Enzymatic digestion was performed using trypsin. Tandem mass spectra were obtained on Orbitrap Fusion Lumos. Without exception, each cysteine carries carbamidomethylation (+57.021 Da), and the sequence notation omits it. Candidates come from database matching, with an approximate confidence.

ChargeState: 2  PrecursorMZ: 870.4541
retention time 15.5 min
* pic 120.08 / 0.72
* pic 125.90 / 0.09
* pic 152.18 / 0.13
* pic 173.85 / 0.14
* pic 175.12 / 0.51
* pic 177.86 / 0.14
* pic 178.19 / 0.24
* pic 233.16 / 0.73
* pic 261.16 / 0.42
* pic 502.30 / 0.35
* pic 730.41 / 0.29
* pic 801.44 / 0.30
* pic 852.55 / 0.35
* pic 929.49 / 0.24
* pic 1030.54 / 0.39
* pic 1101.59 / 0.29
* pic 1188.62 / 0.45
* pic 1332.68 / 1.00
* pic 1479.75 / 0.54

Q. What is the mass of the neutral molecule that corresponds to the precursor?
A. 1738.894 Da, calculated as (m/z − 1.00728) × 2.

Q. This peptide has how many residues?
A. Residue count: 16.

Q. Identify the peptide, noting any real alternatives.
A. FLFGSSATQALDLVDR
Certainty: 0.99

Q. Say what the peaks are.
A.
175.12 y1
502.30 y4
730.41 y6
801.44 y7
929.49 y8
1030.54 y9
1101.59 y10
1188.62 y11
1332.68 y13
1479.75 y14
261.16 b2
233.16 a2
120.08 imm(F)

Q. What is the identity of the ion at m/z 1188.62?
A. At m/z 1188.62: y11, corresponding to the last 11 residues (SATQALDLVDR), charge 1+.